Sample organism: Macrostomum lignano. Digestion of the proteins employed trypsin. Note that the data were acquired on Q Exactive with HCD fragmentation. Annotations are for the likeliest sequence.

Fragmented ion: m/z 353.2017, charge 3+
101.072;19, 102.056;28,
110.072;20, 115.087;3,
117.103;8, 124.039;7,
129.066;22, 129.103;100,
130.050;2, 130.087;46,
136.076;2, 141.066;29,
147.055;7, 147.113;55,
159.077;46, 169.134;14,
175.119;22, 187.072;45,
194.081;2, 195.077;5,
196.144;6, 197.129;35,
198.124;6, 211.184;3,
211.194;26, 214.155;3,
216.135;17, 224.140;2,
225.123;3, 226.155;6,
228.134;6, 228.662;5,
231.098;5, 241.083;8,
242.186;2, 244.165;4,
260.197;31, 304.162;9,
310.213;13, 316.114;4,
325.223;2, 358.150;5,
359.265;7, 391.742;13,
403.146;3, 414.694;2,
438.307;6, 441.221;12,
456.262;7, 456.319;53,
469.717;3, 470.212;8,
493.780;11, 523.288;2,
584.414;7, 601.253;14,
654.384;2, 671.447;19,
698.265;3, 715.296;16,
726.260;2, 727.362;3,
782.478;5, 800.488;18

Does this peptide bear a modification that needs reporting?
None.

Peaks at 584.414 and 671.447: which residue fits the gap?
Subtraction gives 87.033, which matches the residue mass of serine (S) (87.032).

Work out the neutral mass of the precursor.
1056.583 Da, from (m/z − 1.00728) × 3.

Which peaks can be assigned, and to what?
147.113 [y1], 260.197 [y2], 359.265 [y3], 456.319 [y4], 228.662 [y4++], 584.414 [y5], 671.447 [y6], 800.488 [y7], 493.780 [y9++], 129.066 [b2], 129.103 [y1-H2O], 130.087 [y1-NH3], 242.186 [y2-H2O], 438.307 [y4-H2O], 782.478 [y7-H2O], 391.742 [y7-H2O++], 456.262 [y8-H2O++], 101.072 [a2], 310.213 [internal PVL], 316.114 [internal GEE], 325.223 [internal KPV], 403.146 [internal GEES], 102.056 [imm E]

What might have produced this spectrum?
AGEESKPVLK (confident)

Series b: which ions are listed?
b2.

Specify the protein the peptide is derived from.
Cation_ATPase_N domain-containing protein (A0A1I8IUH4), residues 323 to 332 (other genes whose proteins hold it: 6).

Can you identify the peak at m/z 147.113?
The ion y1 accounts for m/z 147.113: the last residue (K), charge 1+.

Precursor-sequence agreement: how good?
The deviation from the calculated m/z of 353.2011 is +1.6 ppm.